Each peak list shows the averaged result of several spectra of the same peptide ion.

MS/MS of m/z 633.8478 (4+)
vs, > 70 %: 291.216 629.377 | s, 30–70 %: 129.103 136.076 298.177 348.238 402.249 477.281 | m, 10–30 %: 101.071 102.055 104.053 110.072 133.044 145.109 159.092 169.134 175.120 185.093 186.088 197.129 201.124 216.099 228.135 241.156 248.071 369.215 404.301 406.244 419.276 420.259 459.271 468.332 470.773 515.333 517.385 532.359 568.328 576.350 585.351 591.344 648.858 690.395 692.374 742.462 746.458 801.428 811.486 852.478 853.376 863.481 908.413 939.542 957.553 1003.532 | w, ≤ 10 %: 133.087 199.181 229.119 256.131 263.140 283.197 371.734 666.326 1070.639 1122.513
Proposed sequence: (itraq4)-GSIINISQIISC(cam)VGQQNVEGK(itraq4) - very strong
Labelled peaks: y1 = 291.216, b5 = 629.377, y3 = 477.281, y2 = 348.238, b3 = 402.249, b4 = 515.333, internal GQ = 186.088, b6 = 742.462, y5 = 690.395, b8 = 957.553, y8 = 1003.532, y4 = 576.350, y3-H2O = 459.271, intact tag = 145.109, y6-NH3 = 801.428, imm. Q = 101.071, internal SQ = 216.099, imm. E = 102.055, internal SC(cam) = 248.071, internal SI = 201.124, imm. C(cam) = 133.044, b8-H2O = 939.542, internal IN = 228.135, b7-H2O = 811.486, internal VE = 229.119, y11-H2O++ = 666.326, b9 = 1070.639

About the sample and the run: The material is from Plasmodium falciparum. Fragmentation = HCD.